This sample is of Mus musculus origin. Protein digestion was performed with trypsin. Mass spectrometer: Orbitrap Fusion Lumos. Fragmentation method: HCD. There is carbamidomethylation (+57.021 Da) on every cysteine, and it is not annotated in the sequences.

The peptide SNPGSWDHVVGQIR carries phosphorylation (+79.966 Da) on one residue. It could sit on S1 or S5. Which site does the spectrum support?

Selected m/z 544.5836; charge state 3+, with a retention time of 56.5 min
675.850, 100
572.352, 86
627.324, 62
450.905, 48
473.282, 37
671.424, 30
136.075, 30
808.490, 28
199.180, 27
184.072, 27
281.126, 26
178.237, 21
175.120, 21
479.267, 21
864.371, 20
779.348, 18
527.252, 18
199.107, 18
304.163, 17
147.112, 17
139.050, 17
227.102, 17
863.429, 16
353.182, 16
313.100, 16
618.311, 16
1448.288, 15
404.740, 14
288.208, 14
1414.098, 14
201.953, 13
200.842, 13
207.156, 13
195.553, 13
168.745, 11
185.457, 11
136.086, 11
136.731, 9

Site: S1. Peptide: S[Phospho]NPGSWDHVVGQIR. y11++ at 627.324 and y12++ at 675.850 can be explained by S1 but not by S5.

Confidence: 0.99
Peak identities: 175.120 [y1], 288.208 [y2], 473.282 [y4], 572.352 [y5], 671.424 [y6], 808.490 [y7], 404.740 [y7++], 627.324 [y11++], 675.850 [y12++], 450.905 [y12+++], 618.311 [y11-H2O++], 184.072 [b2-H3PO4], 281.126 [b3-H3PO4]